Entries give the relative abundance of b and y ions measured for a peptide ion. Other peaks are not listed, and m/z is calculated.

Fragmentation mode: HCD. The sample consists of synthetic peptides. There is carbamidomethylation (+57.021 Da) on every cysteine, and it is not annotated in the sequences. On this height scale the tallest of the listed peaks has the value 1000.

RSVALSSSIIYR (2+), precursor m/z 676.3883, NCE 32
	175.119,1000 [y1]
	244.140,110 [b2]
	338.182,62 [y2]
	414.246,43 [b4]
	451.259,149 [b9^2+]
	451.266,149 [y3]
	507.801,44 [b10^2+]
	527.330,46 [b5]
	651.382,48 [y5]
	738.414,68 [y6]
	788.426,326 [b8]
	825.446,248 [y7]
	901.510,718 [b9]
	938.531,203 [y8]
	1009.568,280 [y9]
	1014.594,696 [b10]
	1108.636,256 [y10]
	1177.658,478 [b11]
	1195.668,691 [y11]

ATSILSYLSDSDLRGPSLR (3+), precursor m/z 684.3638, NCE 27
	173.092,109 [b2]
	175.119,48 [y1]
	260.124,46 [b3]
	373.208,77 [b4]
	399.751,76 [y7^2+]
	486.292,51 [b5]
	500.780,27 [y9^2+]
	558.294,56 [y10^2+]
	601.810,210 [y11^2+]
	658.352,303 [y12^2+]
	739.884,376 [y13^2+]
	783.400,1000 [y14^2+]
	790.402,75 [b15^2+]
	839.942,808 [y15^2+]
	849.472,41 [b8]
	896.484,155 [y16^2+]
	940.000,307 [y17^2+]

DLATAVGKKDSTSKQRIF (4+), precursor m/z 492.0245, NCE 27
	166.086,21 [y1]
	229.118,104 [b2]
	300.155,14 [b3]
	346.216,2 [y5^2+]
	389.732,5 [y6^2+]
	401.203,3 [b4]
	440.256,3 [y7^2+]
	465.597,8 [y12^3+]
	468.256,8 [b14^3+]
	483.772,52 [y8^2+]
	498.619,32 [y13^3+]
	500.277,1 [b10^2+]
	522.298,68 [y14^3+]
	541.285,9 [y9^2+]
	555.981,241 [y15^3+]
	562.976,2 [b16^3+]
	563.330,16 [y4]
	579.660,1000 [y16^3+]
	600.671,2 [b17^3+]
	605.333,11 [y10^2+]
	617.355,13 [y17^3+]
	669.380,6 [y11^2+]
	691.425,4 [y5]
	697.891,56 [y12^2+]
	747.425,23 [y13^2+]
	778.457,6 [y6]
	782.944,37 [y14^2+]
	833.468,2 [y15^2+]
	966.537,1 [y8]
	1081.564,1 [y9]

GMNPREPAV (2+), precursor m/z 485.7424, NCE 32
	118.086,177 [y1]
	189.069,167 [b2]
	189.123,37 [y2]
	286.176,71 [y3]
	303.112,37 [b3]
	334.690,42 [y6^2+]
	343.158,7 [b6^2+]
	391.711,15 [y7^2+]
	415.219,9 [y4]
	427.203,11 [b8^2+]
	556.266,35 [b5]
	571.320,66 [y5]
	668.373,1000 [y6]
	685.309,114 [b6]
	782.416,590 [y7]
	853.398,172 [b8]

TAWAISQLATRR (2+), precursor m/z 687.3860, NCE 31
	173.092,193 [b2]
	175.119,966 [y1]
	331.220,92 [y2]
	359.171,684 [b3]
	416.243,147 [y7^2+]
	430.208,1000 [b4]
	472.785,121 [y8^2+]
	503.305,108 [y4]
	508.304,274 [y9^2+]
	543.293,137 [b5]
	601.344,760 [y10^2+]
	630.325,144 [b6]
	636.862,247 [y11^2+]
	744.448,209 [y6]
	831.480,463 [y7]
	942.504,70 [b9]
	944.564,179 [y8]
	1015.601,175 [y9]
	1199.653,304 [b11]

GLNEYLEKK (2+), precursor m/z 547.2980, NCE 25
	147.113,172 [y1]
	171.113,324 [b2]
	275.208,458 [y2]
	285.156,130 [b3]
	404.250,111 [y3]
	414.198,128 [b4]
	462.245,1000 [y7^2+]
	517.334,175 [y4]
	518.787,133 [y8^2+]
	577.262,99 [b5]
	680.398,421 [y5]
	690.346,72 [b6]
	809.440,328 [y6]
	819.388,196 [b7]
	923.483,840 [y7]
	947.483,42 [b8]

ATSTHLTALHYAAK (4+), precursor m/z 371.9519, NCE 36
	145.097,719 [y3^2+]
	147.113,1000 [y1]
	173.092,407 [b2]
	218.150,667 [y2]
	289.187,570 [y3]
	295.158,282 [y5^2+]
	452.250,775 [y4]
	494.285,167 [y9^2+]
	589.309,402 [y5]
	611.315,278 [b6]
	702.393,136 [y6]
	712.362,146 [b7]
	874.478,132 [y8]

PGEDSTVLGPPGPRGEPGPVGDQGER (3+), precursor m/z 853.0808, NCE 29
	155.081,153 [b2]
	175.119,107 [y1]
	284.124,186 [b3]
	399.151,261 [b4]
	486.183,56 [b5]
	489.242,216 [y4]
	506.246,69 [y10^2+]
	686.299,70 [b7]
	773.878,99 [b16^2+]
	799.383,119 [b8]
	802.892,67 [y16^2+]
	822.405,60 [b17^2+]
	851.419,565 [y17^2+]
	879.930,1000 [y18^2+]
	936.472,743 [y19^2+]
	986.006,342 [y20^2+]
	1011.485,121 [y10]
	1036.530,205 [y21^2+]
	1080.046,327 [y22^2+]
	1137.559,131 [y23^2+]
	1202.080,120 [y24^2+]
	1230.591,223 [y25^2+]

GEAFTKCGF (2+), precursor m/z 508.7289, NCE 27
	166.086,923 [y1]
	187.071,1000 [b2]
	258.108,512 [b3]
	383.138,228 [y3]
	511.233,147 [y4]
	612.281,876 [y5]
	759.349,611 [y6]
	830.387,765 [y7]
	851.372,260 [b8]

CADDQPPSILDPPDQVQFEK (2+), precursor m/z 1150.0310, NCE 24
	232.075,30 [b2]
	347.102,37 [b3]
	423.224,35 [y3]
	462.129,40 [b4]
	551.282,30 [y4]
	590.188,254 [b5]
	687.240,28 [b6]
	855.441,884 [y15^2+]
	984.409,126 [b9]
	1087.542,1000 [y9]
	1097.493,94 [b10]
	1202.569,218 [y10]
	1212.520,295 [b11]
	1315.653,179 [y11]
	1612.822,113 [y14]
	1709.875,298 [y15]

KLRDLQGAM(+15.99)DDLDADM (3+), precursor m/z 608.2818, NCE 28
	150.058,819 [y1]
	242.186,32 [b2]
	265.085,515 [y2]
	336.122,27 [y3]
	398.287,22 [b3]
	441.761,28 [b8^2+]
	513.314,62 [b4]
	515.279,64 [b9^2+]
	572.793,153 [b10^2+]
	630.306,677 [b11^2+]
	686.848,273 [b12^2+]
	744.362,934 [b13^2+]
	754.457,92 [b6]
	779.880,369 [b14^2+]
	811.478,24 [b7]
	837.394,1000 [b15^2+]
	882.516,44 [b8]

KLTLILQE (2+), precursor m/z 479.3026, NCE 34
	148.060,615 [y1]
	242.186,118 [b2]
	276.119,227 [y2]
	285.205,9 [b5^2+]
	341.747,15 [b6^2+]
	343.234,95 [b3]
	389.203,95 [y3]
	456.318,355 [b4]
	502.287,9 [y4]
	569.402,1000 [b5]
	682.486,345 [b6]
	810.545,54 [b7]

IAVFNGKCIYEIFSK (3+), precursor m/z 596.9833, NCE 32
	147.113,160 [y1]
	185.128,1000 [b2]
	234.145,475 [y2]
	284.197,143 [b3]
	381.213,512 [y3]
	393.705,15 [y6^2+]
	445.731,38 [b8^2+]
	494.297,255 [y4]
	530.263,12 [y8^2+]
	594.310,63 [y9^2+]
	622.821,164 [y10^2+]
	623.340,305 [y5]
	679.842,432 [y11^2+]
	730.425,12 [b7]
	753.376,790 [y12^2+]
	786.403,397 [y6]
	802.911,796 [y13^2+]
	838.429,728 [y14^2+]
	890.455,100 [b8]
	899.487,167 [y7]
	1003.539,26 [b9]
	1059.518,393 [y8]
	1187.613,46 [y9]
	1244.634,151 [y10]
	1295.645,48 [b11]
	1358.677,86 [y11]
	1505.746,39 [y12]

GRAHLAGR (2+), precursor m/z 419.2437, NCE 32
	175.119,1000 [y1]
	214.130,139 [b2]
	232.140,122 [y2]
	277.164,238 [y5^2+]
	303.178,224 [y3]
	303.677,98 [b6^2+]
	416.262,238 [y4]
	422.226,177 [b4]
	553.320,235 [y5]
	606.347,131 [b6]
	624.358,374 [y6]
	663.369,161 [b7]